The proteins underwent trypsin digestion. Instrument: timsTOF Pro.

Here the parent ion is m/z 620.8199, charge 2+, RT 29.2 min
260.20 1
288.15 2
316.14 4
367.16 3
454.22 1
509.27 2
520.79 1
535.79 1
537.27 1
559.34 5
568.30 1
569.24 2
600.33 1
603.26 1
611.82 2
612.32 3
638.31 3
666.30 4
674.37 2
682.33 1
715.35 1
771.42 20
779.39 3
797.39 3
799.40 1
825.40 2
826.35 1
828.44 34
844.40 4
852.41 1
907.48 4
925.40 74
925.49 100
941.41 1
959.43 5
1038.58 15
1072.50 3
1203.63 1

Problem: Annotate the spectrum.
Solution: 260.20: y2, 559.34: y5, 674.37: y6, 771.42: y7, 828.44: y8, 925.49: y9, 1038.58: y10, 852.41: b9, 907.48: y9-H2O, 568.30: y11-H2O++, 288.15: a3, 611.82: precursor-H2O++, 612.32: precursor-NH3++, 537.27: internal-PGPDGL

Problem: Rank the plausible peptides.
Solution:
* SDLPGPDGLELK (prob. 0.99)

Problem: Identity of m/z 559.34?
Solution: The identity of the m/z 559.34 peak is y5: the last 5 residues (GLELK), charge 1+.

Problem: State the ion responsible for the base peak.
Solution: Identity of m/z 925.49: y9 - the last 9 residues (PGPDGLELK), charge 1+.